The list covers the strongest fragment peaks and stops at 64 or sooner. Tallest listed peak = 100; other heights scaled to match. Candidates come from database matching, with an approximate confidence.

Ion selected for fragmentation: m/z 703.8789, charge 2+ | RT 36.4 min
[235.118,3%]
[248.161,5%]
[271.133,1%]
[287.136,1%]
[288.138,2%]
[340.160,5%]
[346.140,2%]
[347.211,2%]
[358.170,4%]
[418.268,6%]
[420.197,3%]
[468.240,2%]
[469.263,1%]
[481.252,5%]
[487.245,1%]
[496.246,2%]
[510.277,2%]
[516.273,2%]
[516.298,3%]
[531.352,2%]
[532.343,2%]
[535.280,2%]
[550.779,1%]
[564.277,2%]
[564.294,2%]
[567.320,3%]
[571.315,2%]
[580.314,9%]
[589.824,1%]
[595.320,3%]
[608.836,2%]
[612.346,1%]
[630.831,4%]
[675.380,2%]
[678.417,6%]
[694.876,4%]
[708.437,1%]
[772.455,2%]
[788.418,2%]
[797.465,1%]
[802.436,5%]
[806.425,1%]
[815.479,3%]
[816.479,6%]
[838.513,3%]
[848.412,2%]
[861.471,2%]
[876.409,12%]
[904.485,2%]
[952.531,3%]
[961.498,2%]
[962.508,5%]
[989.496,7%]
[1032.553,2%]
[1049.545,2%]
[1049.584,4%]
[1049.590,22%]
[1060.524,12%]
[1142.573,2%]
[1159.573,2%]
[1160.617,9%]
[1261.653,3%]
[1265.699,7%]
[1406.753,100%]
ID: AASQPHHFLAVTK (prob. 99%)
Mods: none | Chemical formula: C64H99N19O17 | Theoretical neutral mass: 1405.7466 Da | Mass error: -2.4 ppm | Explained intensity: 71% | Cleavages seen: 9 of 12 | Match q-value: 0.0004 | Source protein: Phospho-2-dehydro-3-deoxyheptonate aldolase (CCNA_01463, A0A0H3C6M7) | Position in protein: 213-225 | Neutral mass: 1405.743 Da | Specificity: one end was not made by the enzyme | Residues whose order the peaks leave open: A1-Q4
Labelled peaks: 248.161: y2; 287.136: ASQ internal; 288.138: b6-NH3++; 340.160: b4-H2O; 358.170: b4; 418.268: y4; 516.298: y9-H2O++; 531.352: y5; 535.280: HHFL internal; 580.314: b11++; 630.831: b12++; 678.417: y6; 694.876: precursor-H2O++; 797.465: y7-H2O; 815.479: y7; 848.412: a8; 876.409: b8; 952.531: y8; 961.498: a9; 989.496: b9; 1032.553: y9-NH3; 1049.590: y9; 1060.524: b10; 1142.573: b11-NH3; 1160.617: y10-NH3; 1406.753: precursor

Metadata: Source organism: Caulobacter vibrioides NA1000. Experimental condition: strain: NA1000; material: whole cells. The digestion used trypsin. Analysis was carried out on timsTOF Pro.